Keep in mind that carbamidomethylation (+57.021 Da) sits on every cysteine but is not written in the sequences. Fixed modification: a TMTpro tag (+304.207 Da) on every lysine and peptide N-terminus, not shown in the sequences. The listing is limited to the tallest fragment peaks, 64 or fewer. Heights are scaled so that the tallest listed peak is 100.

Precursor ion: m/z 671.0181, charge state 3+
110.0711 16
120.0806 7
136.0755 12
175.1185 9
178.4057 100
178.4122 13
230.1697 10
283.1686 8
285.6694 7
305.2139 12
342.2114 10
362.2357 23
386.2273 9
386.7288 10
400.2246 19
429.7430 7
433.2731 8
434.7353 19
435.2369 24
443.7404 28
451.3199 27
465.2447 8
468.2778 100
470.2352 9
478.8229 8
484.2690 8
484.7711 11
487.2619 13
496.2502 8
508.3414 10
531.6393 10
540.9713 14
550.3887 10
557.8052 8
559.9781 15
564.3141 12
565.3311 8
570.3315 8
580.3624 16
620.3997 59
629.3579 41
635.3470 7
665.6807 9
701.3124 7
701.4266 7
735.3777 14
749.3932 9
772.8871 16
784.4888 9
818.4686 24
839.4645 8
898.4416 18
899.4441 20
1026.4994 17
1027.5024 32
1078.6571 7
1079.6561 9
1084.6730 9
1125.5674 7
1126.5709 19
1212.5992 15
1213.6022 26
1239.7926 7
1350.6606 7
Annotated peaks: [(175.1185, "y1 +R"), (487.2619, "y4 +PNT"), (735.3777, "y6 +TF"), (898.4416, "y7 +Y"), (1026.4994, "y8 +Q"), (1125.5674, "y9 +V"), (1212.5992, "y10 +S"), (468.2778, "b1 +Y"), (565.3311, "b2 +P"), (400.2246, "b4++ +PH"), (443.7404, "b5++ +S"), (470.2352, "y4-NH3"), (434.7353, "b5-H2O++"), (484.2690, "b6-H2O++"), (110.0711, "imm H"), (120.0806, "imm F"), (136.0755, "imm Y"), (305.2139, "intact tag"), (899.4441, "y7 M+1")]
Sequence: YPPHSVQYTFPNTR (confidence 0.99)
Modifications: only the fixed ones | Molecular formula: C87[13C]7H136N22[15N]2O25 | Monoisotopic mass: 2010.0284 Da | Precursor error: +2.0 ppm | Protein: Nuclear receptor corepressor 1 (NCOR1, O75376) | Position in protein: 20-33 | Taxon: Homo sapiens

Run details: Derived from Homo sapiens. Cleavage enzyme: trypsin. Mass spectrometer Orbitrap Fusion Lumos, fragmentation HCD.